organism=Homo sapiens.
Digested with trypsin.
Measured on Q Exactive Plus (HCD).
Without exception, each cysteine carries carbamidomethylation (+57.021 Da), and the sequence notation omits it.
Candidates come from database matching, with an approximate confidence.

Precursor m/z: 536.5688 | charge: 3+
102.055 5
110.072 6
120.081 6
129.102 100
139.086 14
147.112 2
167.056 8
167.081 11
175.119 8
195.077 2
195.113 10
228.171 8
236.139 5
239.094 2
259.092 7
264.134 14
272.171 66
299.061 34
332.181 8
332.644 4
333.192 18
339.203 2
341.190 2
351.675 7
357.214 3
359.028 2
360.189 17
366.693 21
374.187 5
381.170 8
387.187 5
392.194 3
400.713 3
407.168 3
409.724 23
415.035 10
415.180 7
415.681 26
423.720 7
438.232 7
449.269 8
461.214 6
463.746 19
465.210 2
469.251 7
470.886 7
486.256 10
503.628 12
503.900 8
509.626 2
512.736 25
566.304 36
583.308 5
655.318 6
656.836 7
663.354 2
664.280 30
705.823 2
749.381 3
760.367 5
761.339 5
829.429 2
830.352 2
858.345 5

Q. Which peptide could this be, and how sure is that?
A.
1. VKEEPPS(ph)PPQS(ph)PR 0.99

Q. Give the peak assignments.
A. 102.06 (immonium E), 175.12 (y1), 228.17 (b2), 272.17 (y2), 332.18 (y6-H3PO4²⁺), 332.64 (y5²⁺), 339.20 (b3-H2O), 341.19 (y3-H3PO4), 357.21 (b3), 381.17 (y6²⁺), 387.19 (KEE internal), 415.18 (b7-H2O²⁺), 415.68 (y7-H3PO4²⁺), 423.72 (b8-H3PO4²⁺), 469.25 (y4-H3PO4), 486.26 (b4), 512.74 (y9-H3PO4²⁺), 566.30 (y5-H3PO4), 583.31 (b5), 663.35 (y6-H3PO4), 664.28 (y5), 705.82 (y12-H3PO4²⁺), 749.38 (b7-H3PO4), 761.34 (y6), 830.35 (y7-H3PO4)

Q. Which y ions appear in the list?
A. y1, y2, y5 and y6.

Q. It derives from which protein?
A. Heat shock factor protein 1 (HSF1, Q00613), residues 297 to 309.